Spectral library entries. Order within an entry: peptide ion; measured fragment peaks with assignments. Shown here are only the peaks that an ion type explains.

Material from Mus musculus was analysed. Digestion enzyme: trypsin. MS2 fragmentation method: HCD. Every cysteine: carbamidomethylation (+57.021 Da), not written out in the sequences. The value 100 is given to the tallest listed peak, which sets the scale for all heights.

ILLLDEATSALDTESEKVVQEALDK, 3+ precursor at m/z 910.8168
1704.872(5.3) "y15 iso1"
1703.863(4.7) "y15"
1590.784(12.2) "y14"
1245.669(4.7) "y11"
1196.600(13.2) "y22(2+) iso1"
1196.097(5.5) "y22(2+)"
1139.554(12.6) "y21(2+)"
1017.519(13.3) "y19(2+)"
982.000(6.6) "y18(2+)"
931.477(6.3) "y17(2+)"
901.503(5.8) "y8"
852.435(4.1) "y15(2+)"
802.432(6.2) "y7"
575.306(5.3) "y5"
471.245(4.3) "int. LLDE"
446.261(11.8) "y4"
429.199(4.7) "int. LDEA"
375.226(3.9) "y3"
342.202(11.5) "int. LLD"
340.260(38.4) "b3"
316.115(5.6) "int. DEA"
262.140(12.0) "y2"
245.078(5.0) "int. DE"
227.176(100.0) "b2"
199.181(79.7) "a2"
147.113(12.0) "y1"
129.103(5.9) "y1-H2O"
Conf.: almost certain, 99%